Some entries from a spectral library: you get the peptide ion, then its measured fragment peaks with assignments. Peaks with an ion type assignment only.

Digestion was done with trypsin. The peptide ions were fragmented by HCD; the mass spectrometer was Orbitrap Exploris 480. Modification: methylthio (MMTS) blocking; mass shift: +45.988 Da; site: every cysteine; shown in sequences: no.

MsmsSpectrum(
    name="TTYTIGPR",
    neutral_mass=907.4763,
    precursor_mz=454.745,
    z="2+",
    m_z=np.array([706.39, 543.33, 442.28, 329.19, 203.10, 185.09, 175.12, 175.11, 136.08]),
    I=np.array([802, 504, 311, 222, 245, 144, 316, 300, 1000]),
    ann=["y6", "y5", "y4", "y3", "b2", "b2-H2O", "y1", "a2", "Imm-Y"]
)
Est. probability: 0.99

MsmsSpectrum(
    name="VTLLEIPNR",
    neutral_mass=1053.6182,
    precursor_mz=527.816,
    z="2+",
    m_z=np.array([955.55, 854.51, 741.42, 628.34, 610.33, 499.30, 386.21, 369.19, 356.22, 314.21, 296.20, 243.13, 227.17, 215.14, 201.12, 199.18, 187.14, 183.11, 175.12, 173.13]),
    I=np.array([153, 638, 844, 1000, 79, 524, 479, 204, 80, 73, 476, 106, 139, 153, 484, 289, 228, 317, 185, 550]),
    ann=["y8", "y7", "y6", "y5", "y5-H2O", "y4", "y3", "y3-NH3", "int LLE", "b3", "b3-H2O", "int LE", "int LL", "int TL", "b2", "int LL-CO", "int TL-CO", "b2-H2O", "y1", "a2"]
)
Est. probability: 0.99

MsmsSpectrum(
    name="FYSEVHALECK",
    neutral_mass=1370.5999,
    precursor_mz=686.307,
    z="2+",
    m_z=np.array([1224.52, 1076.51, 1061.48, 974.44, 845.40, 834.38, 746.33, 612.77, 609.27, 538.24, 531.24, 453.21, 451.23, 398.17, 380.15, 311.14, 296.11, 283.14, 217.08, 147.11, 136.08, 130.09, 129.10, 120.08, 110.07]),
    I=np.array([83, 55, 553, 105, 166, 68, 258, 78, 157, 116, 134, 87, 77, 56, 59, 188, 265, 782, 79, 158, 713, 82, 160, 1000, 151]),
    ann=["y10", "b9", "y9", "y8", "y7", "b7", "y6", "y10^2", "y5", "y4", "y9^2", "int SEVH", "int HALE", "b3", "b3-H2O", "b2", "y2", "a2", "int SE", "y1", "Imm-Y", "y1-NH3", "y1-H2O", "Imm-F", "Imm-H"]
)
Est. probability: 0.99